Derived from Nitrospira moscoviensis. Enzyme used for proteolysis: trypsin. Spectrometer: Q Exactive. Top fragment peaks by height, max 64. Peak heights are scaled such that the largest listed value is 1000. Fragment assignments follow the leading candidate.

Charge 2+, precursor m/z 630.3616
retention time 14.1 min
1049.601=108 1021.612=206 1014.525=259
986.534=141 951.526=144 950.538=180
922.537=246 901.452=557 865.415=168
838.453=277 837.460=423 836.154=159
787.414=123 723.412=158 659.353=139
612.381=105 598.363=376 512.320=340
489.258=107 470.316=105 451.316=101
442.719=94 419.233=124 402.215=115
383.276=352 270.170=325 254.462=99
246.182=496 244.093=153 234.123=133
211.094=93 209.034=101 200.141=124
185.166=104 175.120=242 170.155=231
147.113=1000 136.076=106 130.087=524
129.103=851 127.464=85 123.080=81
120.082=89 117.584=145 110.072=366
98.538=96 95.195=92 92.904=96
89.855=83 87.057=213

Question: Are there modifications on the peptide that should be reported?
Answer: Yes, it carries oxidation on M5.

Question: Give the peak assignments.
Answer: y1+ +K = 147.11 | y2+ +V = 246.18 | b3+ +RIL = 383.28 | b4+ +E = 512.32 | b5+ +M(ox) = 659.35 | b6+ +Q = 787.41 | b7+ +N = 901.45 | b8+ +L = 1014.53 | y1-H2O+ = 129.10 | y1-NH3+ = 130.09 | b6-CH4SO+ = 723.41 | b7-CH4SO+ = 837.46 | b7-NH3++ = 442.72 | b8-CH4SO+ = 950.54 | precursor-CH4SO++ = 598.36 | Imm-N = 87.06

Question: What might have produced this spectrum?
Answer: RILEM(ox)QNLVK
Probability correct: 99%
Other contenders: none close

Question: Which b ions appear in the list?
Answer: b3, b4, b5, b6, b7 and b8.

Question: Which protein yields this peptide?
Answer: Putative Efflux transporter, membrane fusion protein (NITMOv2_4292, A0A0K2GIH5), residues 161 to 170.

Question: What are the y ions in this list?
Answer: y1 and y2.

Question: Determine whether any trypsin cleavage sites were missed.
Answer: missed=1; after R1.